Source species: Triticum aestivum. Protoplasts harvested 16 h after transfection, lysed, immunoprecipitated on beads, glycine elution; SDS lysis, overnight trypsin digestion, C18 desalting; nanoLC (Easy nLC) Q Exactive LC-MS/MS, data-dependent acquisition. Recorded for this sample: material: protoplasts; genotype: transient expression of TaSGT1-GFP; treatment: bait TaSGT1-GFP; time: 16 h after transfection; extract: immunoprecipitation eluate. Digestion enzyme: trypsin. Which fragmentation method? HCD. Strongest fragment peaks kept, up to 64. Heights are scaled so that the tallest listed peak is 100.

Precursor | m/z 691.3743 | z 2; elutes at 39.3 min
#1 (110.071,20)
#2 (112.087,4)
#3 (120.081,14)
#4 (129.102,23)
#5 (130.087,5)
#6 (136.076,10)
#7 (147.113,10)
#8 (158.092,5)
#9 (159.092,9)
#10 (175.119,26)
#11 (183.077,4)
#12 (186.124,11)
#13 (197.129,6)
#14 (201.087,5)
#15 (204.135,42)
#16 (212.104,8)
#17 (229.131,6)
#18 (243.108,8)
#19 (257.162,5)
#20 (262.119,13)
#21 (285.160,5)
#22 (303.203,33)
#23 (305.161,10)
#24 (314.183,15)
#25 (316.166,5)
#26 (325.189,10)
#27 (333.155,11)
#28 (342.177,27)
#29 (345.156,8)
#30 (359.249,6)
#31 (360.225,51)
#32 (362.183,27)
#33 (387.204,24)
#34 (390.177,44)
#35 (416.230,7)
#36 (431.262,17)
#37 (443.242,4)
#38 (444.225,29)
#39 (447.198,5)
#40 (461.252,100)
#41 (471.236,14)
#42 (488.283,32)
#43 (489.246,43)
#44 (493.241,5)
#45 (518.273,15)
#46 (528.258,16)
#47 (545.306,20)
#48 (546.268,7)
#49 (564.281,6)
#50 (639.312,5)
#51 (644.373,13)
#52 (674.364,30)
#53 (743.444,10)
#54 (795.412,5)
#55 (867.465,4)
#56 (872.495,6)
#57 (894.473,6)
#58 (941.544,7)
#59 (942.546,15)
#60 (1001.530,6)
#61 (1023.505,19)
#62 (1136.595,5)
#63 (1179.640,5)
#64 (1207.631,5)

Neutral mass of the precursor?
1380.734 Da, found by subtracting 1.00728 from the m/z and multiplying the difference by 2.

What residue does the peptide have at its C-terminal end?
R = arginine.

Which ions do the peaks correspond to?
175.119: y1
488.283: y4
644.373: y6
743.444: y7
872.495: y8
1001.530: y9
639.312: b5
795.412: b7
894.473: b8
1023.505: b9
1136.595: b10
1207.631: b11
158.092: y1-NH3
229.131: y2-NH3
493.241: b4-NH3
197.129: a2
1179.640: a11
112.087: Imm-R-NH3

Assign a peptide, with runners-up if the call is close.
(-17.03)-QIREEVGVEIAR
Assignment confidence: firm
Other contenders: -

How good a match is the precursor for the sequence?
That is an error of -1.5 ppm, since the calculated m/z is 691.3753.

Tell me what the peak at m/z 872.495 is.
It is y8 at m/z 872.495: the last 8 residues (EVGVEIAR), charge 1+.

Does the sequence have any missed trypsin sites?
The peptide has 1, after R3.

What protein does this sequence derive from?
Methenyltetrahydrofolate cyclohydrolase (CFC21_091367, A0A9R1LG51), residues 93 to 104; number of other genes with the same peptide: 2.